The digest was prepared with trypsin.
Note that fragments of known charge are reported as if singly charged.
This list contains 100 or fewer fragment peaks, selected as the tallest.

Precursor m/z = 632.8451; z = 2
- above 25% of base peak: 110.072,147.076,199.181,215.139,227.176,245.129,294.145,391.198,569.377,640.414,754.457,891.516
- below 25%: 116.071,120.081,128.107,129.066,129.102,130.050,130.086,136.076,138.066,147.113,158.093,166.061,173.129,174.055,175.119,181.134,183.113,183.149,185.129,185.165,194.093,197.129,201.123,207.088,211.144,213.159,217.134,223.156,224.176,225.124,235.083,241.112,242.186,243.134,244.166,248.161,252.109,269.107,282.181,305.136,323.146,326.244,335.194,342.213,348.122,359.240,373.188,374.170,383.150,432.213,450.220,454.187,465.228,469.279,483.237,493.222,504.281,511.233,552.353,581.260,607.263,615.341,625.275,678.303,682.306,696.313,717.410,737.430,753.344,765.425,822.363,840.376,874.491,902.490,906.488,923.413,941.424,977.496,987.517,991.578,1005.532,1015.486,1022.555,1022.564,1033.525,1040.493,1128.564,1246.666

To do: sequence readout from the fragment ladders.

Precursor at m/z 632.8451 and 2+, hence neutral mass 1263.676 Da.

y ions in order from the C-terminus, measured from water plus a proton (19.018):
y1 175.119: +156.101 = R
y3 359.240: +184.121 = possibly A + L/I (order not shown)
y5 569.377: +210.137 = possibly L/I + P (order not shown)
y6 640.414: +71.037 = A
y7 754.457: +114.043 = N
y8 891.516: +137.059 = H
y9 1022.555: +131.039 = M
Delta mass, final y ion to intact peptide (MH+): 242.13 = possibly E + L/I, or K + N (order not shown)

From the N-terminus, the b series, with one proton (1.007) as its origin:
b2 243.134: +242.127 = possibly E + L/I, or K + N (order not shown)
b3 374.170: +131.036 = M
b4 511.233: +137.063 = H
b5 625.275: +114.042 = N
b6 696.313: +71.038 = A
b ion 977.496: +281.183 = an unread stretch
Whole peptide (MH+, less water) minus the last b ion: 269.18 = possibly L/I + R (order not shown)

Given the precursor mass, the b ion at 977.496 and the y ion at 359.240 break bonds that are 71.05 apart: A
Given the precursor mass, the b ion at 977.496 and the y ion at 175.119 break bonds that are 113.08 apart: L/I

Together the steps give (242.127 Da)MHNA(210.137 Da)ALR, with each open stretch written as its mass. Leu and Ile weigh the same, so both are written L.

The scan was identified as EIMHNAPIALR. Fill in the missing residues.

242.127: EI, 242.127 by calculation
210.137: PI, 210.137 by calculation
The peptide's calculated mass is 1263.676 Da.

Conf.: 99%
Ions assigned: 110.072 [Imm-H]; 158.093 [y(1)-NH3]; 175.119 [y(1)]; 215.139 [a(2)]; 225.124 [b(2)-H2O]; 243.134 [b(2)]; 282.181 [int. API]; 323.146 [int. HNA]; 342.213 [y(3)-NH3]; 359.240 [y(3)]; 374.170 [b(3)]; 383.150 [int. MHN]; 454.187 [int. MHNA]; 483.237 [a(4)]; 493.222 [b(4)-H2O]; 511.233 [b(4)]; 552.353 [y(5)-NH3]; 569.377 [y(5)]; 607.263 [b(5)-H2O]; 625.275 [b(5)]; 640.414 [y(6)]; 678.303 [b(6)-H2O]; 696.313 [b(6)]; 737.430 [y(7)-NH3]; 754.457 [y(7)]; 874.491 [y(8)-NH3]; 891.516 [y(8)]; 977.496 [b(9)]; 1005.532 [y(9)-NH3]; 1022.555 [y(9)]